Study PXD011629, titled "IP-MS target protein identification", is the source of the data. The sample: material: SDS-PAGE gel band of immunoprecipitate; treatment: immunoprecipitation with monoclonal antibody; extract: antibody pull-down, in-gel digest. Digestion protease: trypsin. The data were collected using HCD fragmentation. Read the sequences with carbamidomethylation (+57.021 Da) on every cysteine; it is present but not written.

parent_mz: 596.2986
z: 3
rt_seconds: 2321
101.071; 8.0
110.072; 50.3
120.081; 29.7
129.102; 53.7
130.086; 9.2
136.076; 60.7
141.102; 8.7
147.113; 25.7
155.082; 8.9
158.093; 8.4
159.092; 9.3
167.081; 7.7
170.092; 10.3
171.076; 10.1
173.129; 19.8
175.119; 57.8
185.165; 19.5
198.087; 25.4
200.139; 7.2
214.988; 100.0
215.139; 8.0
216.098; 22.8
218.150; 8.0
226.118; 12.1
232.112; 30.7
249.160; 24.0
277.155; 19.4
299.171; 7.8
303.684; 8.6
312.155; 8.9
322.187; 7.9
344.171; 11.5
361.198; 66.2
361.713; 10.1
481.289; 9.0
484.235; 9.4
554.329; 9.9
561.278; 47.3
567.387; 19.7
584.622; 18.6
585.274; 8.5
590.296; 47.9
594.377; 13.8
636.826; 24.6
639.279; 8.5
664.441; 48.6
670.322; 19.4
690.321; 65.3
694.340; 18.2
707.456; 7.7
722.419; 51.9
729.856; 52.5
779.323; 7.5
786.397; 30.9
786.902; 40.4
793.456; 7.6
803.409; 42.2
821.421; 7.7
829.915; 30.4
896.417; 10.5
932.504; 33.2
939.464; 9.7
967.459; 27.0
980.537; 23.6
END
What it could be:
#1 QSIADRQNALEAEWR	99%
Formula: C75H119N25O26 | From protein: Utrophin (UTRN, P46939) | Precursor neutral mass: 1785.874 Da
Ion assignments:
101.071,a1
158.093,y1-NH3
159.092,imm. W
175.119,y1
198.087,b2-H2O
216.098,b2
299.171,internal NAL
312.155,b3-NH3
344.171,y2-NH3
361.198,y2
484.235,b9-NH3^2
561.278,y4
590.296,prec-H2O^3
636.826,y10^2
690.321,y5
694.340,y11^2
729.856,y12^2
786.397,y13^2
786.902,y13^2 iso1
803.409,y6
829.915,y14^2
896.417,b8-NH3
967.459,b9-NH3